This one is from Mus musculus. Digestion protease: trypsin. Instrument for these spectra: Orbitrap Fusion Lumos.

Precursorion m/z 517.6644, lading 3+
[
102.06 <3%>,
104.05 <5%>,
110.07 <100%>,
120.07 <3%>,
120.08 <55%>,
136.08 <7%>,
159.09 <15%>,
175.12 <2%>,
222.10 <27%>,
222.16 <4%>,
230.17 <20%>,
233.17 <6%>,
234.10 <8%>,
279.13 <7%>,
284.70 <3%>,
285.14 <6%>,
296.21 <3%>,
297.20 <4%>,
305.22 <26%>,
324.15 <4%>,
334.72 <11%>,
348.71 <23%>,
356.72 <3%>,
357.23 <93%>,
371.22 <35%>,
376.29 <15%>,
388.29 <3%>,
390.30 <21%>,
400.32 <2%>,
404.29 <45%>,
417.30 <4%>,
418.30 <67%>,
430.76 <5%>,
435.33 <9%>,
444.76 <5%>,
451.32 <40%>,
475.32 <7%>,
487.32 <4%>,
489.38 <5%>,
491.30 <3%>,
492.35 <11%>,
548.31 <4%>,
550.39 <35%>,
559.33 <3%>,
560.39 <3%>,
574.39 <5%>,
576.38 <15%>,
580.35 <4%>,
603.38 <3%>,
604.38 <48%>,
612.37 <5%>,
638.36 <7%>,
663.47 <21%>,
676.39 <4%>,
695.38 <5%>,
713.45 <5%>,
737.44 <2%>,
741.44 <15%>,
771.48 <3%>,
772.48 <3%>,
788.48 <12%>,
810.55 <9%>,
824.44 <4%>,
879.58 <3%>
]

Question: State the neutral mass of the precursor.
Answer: The neutral mass is 1549.971 Da, from (m/z − 1.00728) × 3.

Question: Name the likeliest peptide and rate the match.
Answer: {"(tmtpro)-LWHFLVK(tmtpro)": "99%"}

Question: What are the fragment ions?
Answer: 110.07: imm(H), 120.08: imm(F), 159.09: imm(W), 285.14: HF internal, 305.22: intact tag, 324.15: WH internal, 371.22: b3 2+, 390.30: a1, 418.30: b1, 451.32: y1, 550.39: y2, 576.38: a2, 604.38: b2, 663.47: y3, 713.45: a3, 741.44: b3, 810.55: y4

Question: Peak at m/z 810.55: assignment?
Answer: What appears at m/z 810.55 is y4, namely the last 4 residues (FLVK), charge 1+.

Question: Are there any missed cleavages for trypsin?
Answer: Missed sites: 0.

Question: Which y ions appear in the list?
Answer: y1, y2, y3 and y4.